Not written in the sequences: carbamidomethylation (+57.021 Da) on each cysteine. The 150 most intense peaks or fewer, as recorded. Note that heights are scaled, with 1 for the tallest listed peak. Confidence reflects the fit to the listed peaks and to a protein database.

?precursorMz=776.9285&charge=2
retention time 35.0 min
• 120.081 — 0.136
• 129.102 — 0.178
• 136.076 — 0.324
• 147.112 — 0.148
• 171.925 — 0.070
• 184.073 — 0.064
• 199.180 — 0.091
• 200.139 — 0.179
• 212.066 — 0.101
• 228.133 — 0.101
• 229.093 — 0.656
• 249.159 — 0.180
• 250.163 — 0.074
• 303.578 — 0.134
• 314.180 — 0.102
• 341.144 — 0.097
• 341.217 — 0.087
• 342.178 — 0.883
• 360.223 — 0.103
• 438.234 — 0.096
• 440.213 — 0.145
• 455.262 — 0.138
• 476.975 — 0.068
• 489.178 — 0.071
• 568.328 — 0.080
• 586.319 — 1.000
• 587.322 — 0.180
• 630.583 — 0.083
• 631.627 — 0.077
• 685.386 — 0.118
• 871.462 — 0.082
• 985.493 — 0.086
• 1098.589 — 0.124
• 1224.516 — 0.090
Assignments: y1-H2O (129.102), y1 (147.112), int(NL-CO) (200.139), b2-NH3 (212.066), int(NL) (228.133), b2 (229.093), a3 (314.180), int(PEN) (341.144), int(NLL) (341.217), b3 (342.178), y3 (360.223), b4-NH3 (438.234), int(VPEN) (440.213), b4 (455.262), y5 (586.319), y5 M+1 (587.322), y6 (685.386), y7 (871.462), y8 (985.493), y9 (1098.589)
Best hit: NNLLINWVPENVK
Confidence: near certain
Modifications: none; Calculated mass: 1551.8409 Da; Share of listed intensity explained: 75%; Bond coverage: 9 of 12; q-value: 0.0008; Protein match: Probable isoleucine--tRNA ligase, cytoplasmic (H312_02339, A0A059EZS8); Residues: 424-436; Protein's organism: Anncaliia algerae; Residues whose order the peaks leave open: P9-E10, N11-V12

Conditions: The sample derives from Anncaliia algerae. Conditions of this sample: material: purified polar tubes from germinated spores; extract: total extract: 2.5% SDS with 100 mM DTT. The proteins were cleaved with trypsin. The measurements used Q Exactive HF as the mass spectrometer and HCD for fragmentation.